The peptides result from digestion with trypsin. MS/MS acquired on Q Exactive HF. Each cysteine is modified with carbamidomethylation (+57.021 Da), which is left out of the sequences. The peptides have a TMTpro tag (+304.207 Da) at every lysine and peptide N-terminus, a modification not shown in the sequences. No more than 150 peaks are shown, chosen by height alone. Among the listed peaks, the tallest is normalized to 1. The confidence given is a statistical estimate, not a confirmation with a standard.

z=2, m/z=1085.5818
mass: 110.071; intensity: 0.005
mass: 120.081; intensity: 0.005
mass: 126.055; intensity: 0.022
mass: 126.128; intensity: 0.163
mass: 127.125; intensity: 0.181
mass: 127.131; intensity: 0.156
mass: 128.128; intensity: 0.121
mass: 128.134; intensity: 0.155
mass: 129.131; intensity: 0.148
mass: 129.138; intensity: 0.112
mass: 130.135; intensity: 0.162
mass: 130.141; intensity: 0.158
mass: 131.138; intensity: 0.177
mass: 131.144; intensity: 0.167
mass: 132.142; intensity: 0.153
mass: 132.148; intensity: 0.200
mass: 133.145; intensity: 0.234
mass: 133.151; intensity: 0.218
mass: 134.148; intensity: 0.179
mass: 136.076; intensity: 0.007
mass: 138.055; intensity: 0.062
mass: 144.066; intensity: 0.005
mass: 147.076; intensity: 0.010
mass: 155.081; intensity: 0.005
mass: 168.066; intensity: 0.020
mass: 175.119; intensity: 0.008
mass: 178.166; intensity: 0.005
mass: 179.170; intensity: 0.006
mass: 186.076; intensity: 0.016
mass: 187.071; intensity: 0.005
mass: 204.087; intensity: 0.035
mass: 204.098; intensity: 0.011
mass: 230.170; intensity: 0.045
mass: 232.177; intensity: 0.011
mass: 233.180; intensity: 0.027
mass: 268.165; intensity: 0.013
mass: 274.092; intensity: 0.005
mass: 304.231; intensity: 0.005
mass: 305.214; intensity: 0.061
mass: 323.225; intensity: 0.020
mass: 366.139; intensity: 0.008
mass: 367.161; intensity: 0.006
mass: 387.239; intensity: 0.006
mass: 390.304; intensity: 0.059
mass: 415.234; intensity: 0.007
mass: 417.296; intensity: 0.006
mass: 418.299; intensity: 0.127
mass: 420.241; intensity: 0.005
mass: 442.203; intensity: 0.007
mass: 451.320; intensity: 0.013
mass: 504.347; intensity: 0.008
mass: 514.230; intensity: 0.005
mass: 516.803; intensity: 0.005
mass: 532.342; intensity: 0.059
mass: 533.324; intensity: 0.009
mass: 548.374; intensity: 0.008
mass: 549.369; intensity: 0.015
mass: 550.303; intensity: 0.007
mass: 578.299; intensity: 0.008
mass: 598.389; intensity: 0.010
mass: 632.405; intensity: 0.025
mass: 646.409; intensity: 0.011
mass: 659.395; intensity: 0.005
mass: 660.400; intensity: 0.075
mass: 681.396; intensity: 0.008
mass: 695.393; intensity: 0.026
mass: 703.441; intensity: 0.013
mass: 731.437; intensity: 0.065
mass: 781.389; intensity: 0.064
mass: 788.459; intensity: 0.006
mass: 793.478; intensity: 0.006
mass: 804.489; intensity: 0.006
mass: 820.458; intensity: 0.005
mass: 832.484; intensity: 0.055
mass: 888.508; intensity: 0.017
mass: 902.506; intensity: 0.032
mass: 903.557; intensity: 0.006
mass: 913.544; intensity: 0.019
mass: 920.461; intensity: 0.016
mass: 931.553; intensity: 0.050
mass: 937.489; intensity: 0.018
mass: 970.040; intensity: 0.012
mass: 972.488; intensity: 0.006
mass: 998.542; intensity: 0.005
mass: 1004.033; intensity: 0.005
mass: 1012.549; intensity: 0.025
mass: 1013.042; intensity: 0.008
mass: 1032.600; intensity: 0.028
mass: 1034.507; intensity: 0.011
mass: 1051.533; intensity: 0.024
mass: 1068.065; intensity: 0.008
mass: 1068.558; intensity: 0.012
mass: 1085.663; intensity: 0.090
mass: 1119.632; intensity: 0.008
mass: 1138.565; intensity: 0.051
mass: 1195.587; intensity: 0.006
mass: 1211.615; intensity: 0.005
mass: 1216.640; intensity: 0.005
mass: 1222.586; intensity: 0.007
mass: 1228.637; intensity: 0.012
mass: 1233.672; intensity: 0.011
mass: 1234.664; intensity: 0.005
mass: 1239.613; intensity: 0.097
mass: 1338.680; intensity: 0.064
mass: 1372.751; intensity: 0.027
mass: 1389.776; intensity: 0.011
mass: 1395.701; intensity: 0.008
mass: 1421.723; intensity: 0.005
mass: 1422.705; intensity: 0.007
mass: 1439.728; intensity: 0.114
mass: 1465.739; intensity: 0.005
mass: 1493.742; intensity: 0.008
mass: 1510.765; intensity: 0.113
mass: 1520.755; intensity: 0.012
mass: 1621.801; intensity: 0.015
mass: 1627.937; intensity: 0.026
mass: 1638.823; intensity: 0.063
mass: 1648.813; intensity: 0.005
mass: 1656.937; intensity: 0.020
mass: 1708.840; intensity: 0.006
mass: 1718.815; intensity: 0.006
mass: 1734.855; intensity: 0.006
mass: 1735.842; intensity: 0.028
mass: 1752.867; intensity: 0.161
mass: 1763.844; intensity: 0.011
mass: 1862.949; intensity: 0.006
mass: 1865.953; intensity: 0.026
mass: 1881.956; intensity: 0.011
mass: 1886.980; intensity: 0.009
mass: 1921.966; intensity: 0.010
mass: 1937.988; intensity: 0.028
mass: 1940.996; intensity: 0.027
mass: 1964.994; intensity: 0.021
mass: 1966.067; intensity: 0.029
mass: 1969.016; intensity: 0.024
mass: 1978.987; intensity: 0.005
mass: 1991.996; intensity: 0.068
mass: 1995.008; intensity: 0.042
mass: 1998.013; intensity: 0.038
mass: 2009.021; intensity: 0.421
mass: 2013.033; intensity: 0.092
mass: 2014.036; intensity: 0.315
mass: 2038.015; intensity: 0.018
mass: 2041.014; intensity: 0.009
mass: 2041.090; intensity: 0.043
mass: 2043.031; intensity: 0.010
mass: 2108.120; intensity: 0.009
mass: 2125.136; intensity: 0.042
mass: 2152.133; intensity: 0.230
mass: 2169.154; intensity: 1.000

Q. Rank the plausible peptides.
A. LNQATVTSNRPGLFYGQ 99%

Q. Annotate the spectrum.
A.
imm(F): 120.081
reporter: 126.128
reporter: 127.125
reporter: 127.131
reporter: 128.128
reporter: 128.134
reporter: 129.131
reporter: 129.138
reporter: 130.135
reporter: 130.141
reporter: 131.138
reporter: 131.144
reporter: 132.142
reporter: 132.148
reporter: 133.145
reporter: 133.151
reporter: 134.148
imm(Y): 136.076
y1: 147.076
y2-NH3: 187.071
y2: 204.098
internal-PGL: 268.165
whole tag: 305.214
y3: 367.161
a1: 390.304
internal-PGLF: 415.234
b1: 418.299
a2: 504.347
y4: 514.230
b2: 532.342
internal-PGLFY: 578.299
a3: 632.405
b3: 660.400
b10²⁺: 695.393
a4: 703.441
b4: 731.437
y7: 781.389
a5: 804.489
b13-NH3²⁺: 820.458
b5: 832.484
b14²⁺: 902.506
a6: 903.557
b6-H2O: 913.544
y8-NH3: 920.461
b6: 931.553
y8: 937.489
b16-NH3²⁺: 1004.033
b16²⁺: 1012.549
b16²⁺ 13C: 1013.042
b7: 1032.600
y9-NH3: 1034.507
y9: 1051.533
b8: 1119.632
y10: 1138.565
b9-NH3: 1216.640
y11-NH3: 1222.586
b9: 1233.672
y11: 1239.613
y12: 1338.680
b10-NH3: 1372.751
b10: 1389.776
y13-H2O: 1421.723
y13-NH3: 1422.705
y13: 1439.728
y14-NH3: 1493.742
y14: 1510.765
y15-NH3: 1621.801
y15: 1638.823
b13: 1656.937
y16-H2O: 1734.855
y16-NH3: 1735.842
y16: 1752.867

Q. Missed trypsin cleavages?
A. No missed sites.

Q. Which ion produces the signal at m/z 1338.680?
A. The identity of the m/z 1338.680 peak is y12: the last 12 residues (VTSNRPGLFYGQ), charge 1+.